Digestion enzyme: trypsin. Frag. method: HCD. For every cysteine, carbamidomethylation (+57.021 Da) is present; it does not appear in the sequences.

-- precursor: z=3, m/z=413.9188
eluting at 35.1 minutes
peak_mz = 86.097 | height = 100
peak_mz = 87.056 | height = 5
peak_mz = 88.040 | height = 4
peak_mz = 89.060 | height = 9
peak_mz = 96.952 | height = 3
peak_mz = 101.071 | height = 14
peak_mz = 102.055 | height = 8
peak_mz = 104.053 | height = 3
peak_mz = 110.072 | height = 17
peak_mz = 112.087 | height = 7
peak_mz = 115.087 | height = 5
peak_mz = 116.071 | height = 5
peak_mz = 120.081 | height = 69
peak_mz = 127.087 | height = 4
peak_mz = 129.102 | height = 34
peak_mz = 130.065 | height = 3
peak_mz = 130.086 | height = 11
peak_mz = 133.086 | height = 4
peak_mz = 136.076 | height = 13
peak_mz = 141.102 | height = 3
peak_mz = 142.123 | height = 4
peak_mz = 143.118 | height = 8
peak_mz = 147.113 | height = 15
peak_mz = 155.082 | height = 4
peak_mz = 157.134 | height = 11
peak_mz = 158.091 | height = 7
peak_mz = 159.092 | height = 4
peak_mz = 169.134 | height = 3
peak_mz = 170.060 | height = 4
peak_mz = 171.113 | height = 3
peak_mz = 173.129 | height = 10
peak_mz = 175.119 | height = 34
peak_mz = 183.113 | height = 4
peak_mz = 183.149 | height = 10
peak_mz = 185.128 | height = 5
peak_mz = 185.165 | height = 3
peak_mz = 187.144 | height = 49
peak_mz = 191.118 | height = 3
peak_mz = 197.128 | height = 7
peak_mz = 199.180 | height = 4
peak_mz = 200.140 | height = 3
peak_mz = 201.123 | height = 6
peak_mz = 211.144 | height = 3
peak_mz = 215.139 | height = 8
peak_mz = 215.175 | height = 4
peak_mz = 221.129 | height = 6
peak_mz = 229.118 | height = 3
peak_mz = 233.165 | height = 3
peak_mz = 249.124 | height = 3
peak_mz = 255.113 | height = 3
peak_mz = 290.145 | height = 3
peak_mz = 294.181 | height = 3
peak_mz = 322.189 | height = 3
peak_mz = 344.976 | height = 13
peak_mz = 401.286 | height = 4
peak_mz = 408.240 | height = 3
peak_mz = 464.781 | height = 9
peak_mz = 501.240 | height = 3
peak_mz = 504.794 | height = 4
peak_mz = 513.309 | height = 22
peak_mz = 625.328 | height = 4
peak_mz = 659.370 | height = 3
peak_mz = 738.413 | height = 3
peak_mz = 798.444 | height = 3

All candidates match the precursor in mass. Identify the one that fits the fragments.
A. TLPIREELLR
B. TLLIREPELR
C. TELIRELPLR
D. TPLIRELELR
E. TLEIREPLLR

Option: A; peptide: TLPIREELLR. In terms of matched b and y ions, the counts are 7 for A, 3 for B, 1 for C, 4 for D and 4 for E.

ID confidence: 0.99
Marked peaks: 86.097 = L/I immonium, 187.144 = a2, 175.119 = y1, 513.309 = y8^2, 183.149 = int LP-CO, 464.781 = y7^2, 102.055 = E immonium, 215.139 = b2, 112.087 = R-NH3 immonium, 197.128 = b2-H2O, 158.091 = y1-NH3, 401.286 = y3, 625.328 = int PIREE, 504.794 = y8-NH3^2, 294.181 = b3-H2O, 211.144 = int LP, 408.240 = y6^2, 659.370 = y5, 798.444 = y6-NH3, 738.413 = int PIREEL